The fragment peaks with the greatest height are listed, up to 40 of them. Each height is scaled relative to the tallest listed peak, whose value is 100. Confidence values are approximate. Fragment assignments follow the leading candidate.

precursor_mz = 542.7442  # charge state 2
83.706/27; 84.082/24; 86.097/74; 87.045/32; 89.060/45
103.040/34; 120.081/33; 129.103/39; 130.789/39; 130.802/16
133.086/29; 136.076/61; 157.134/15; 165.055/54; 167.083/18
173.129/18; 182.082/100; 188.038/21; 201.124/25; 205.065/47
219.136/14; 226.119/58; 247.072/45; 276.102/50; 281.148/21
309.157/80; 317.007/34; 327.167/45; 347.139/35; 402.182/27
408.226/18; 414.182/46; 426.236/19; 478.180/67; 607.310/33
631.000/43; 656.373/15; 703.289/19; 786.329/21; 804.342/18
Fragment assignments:
182.082 y1 +Y
281.148 y2 +V
607.310 y5 +PQT
205.065 b2 +GM[+15.9949]
276.102 b3 +A
347.139 b4 +A
478.180 b5 +M
703.289 b7 +PQ
804.342 b8 +T
414.182 b5-CH4SO
786.329 b8-H2O
309.157 internal-PQT-H2O
327.167 internal-PQT
426.236 internal-PQTV
136.076 imm Y
Leading candidate: GM[+15.9949]AAMPQTVY (0.99)
Mods: oxidation on M2
Calculated mass: 1083.4729 Da
Precursor error: +0.9 ppm
Matched intensity: 45%
Bonds covered: 7 of 9
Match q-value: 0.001
Protein: Stromal membrane-associated protein 2 (SMAP2, Q8WU79)
Species: Homo sapiens
Observed mass: 1083.474 Da
Order taken from the database: G1-M2, P6-Q7

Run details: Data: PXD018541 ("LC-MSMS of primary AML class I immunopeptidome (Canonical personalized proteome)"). The sample comes from Homo sapiens. The study sought tumor-specific antigens for an anti-leukemia vaccine by deep profiling of MHC class I-presented peptides from primary acute myeloid leukemia samples of 19 patients. Immunopeptidomes were searched against personalized canonical proteomes derived from each patient's RNA sequencing. One patient sample was expanded as a xenograft tumor in immunodeficient mice. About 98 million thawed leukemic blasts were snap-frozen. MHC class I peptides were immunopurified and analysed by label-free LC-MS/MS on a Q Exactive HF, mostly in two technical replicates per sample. Recorded for this sample: material: leukemic blasts; clinical group: acute myeloid leukemia; extract: MHC class I peptides. Protease: none. What were the spectra measured on? Q Exactive HF.